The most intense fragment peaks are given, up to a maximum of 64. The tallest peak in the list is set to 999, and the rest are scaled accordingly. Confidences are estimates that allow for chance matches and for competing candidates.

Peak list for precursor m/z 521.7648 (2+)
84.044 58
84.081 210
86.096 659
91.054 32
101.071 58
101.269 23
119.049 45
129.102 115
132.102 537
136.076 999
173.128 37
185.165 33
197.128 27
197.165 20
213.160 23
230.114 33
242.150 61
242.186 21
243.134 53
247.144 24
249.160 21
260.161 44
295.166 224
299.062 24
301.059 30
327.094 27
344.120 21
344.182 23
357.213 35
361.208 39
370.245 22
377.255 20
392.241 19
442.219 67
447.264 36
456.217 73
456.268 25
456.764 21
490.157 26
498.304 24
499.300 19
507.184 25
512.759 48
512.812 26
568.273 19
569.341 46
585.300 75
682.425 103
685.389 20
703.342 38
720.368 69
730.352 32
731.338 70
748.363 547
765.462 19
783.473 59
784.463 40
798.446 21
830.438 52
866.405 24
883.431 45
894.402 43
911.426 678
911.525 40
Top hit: KLDNGGYYI, 0.99
Modified residues: none
Chemical formula: C48H71N11O15
Calculated mass: 1041.5131 Da
Error: +1.9 ppm
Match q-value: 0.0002
Measured neutral mass: 1041.515 Da
Stretches of unproven order: K1-L2, N4-G6
Peak labels:
  84.081 imm. K-NH3
  86.096 imm. L/I
  132.102 y1
  136.076 imm. Y
  242.186 b2
  295.166 y2
  344.120 int(DNGG)
  357.213 b3
  456.217 b8(2+)
  512.759 parent-H2O(2+)
  568.273 b6-NH3
  585.300 b6
  720.368 a7
  730.352 b7-H2O
  731.338 b7-NH3
  748.363 b7
  883.431 a8
  894.402 b8-NH3
  911.426 b8
Apparently also in the isolation window: KLQQALTQL/2 at m/z 521.82, with y2 260.161, y3 361.208, b3 370.245, b4 498.304, b5 569.341, b6 682.425, b7 783.473, b8 911.525

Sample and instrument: Sample source (organism): Homo sapiens. Sample conditions: run type: fraction series; strain: SK-N-MC expressing HLA-A*02:01; material: cells; health: Ewing sarcoma; treatment: interferon gamma; dose: 100 IU/mL; time: 24 h; extract: HLA class I peptides (bb7.2 immunoprecipitation); fraction: 9. Prep note: protease digestion skipped. The measurements used Orbitrap Fusion as the mass spectrometer and HCD for fragmentation.